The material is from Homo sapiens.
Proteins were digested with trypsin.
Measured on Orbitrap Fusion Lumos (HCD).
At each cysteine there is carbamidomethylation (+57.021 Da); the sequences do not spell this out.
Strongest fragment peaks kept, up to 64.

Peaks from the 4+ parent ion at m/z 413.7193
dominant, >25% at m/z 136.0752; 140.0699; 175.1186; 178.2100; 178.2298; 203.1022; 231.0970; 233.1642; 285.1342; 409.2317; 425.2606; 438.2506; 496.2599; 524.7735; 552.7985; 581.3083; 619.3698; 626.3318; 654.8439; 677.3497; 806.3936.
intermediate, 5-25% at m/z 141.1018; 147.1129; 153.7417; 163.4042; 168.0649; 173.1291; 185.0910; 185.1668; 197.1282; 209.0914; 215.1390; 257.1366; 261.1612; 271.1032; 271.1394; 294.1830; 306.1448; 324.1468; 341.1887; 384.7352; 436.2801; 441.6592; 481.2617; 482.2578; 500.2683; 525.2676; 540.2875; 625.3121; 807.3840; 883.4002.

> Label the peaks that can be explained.
  175.1186 y1
  425.2606 y3
  540.2875 y4
  677.3497 y5
  806.3936 y6
  581.3083 y8²⁺
  654.8439 y9²⁺
  231.0970 b2
  203.1022 a2

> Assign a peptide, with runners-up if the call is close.
TELFLK(+114.04)EHDHLR (prob. 99%)

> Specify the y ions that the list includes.
y1, y3, y4, y5, y6, y8 and y9.

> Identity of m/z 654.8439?
m/z 654.8439 is assigned as y9²⁺, that is, the last 9 residues (FLKEHDHLR), charge 2+.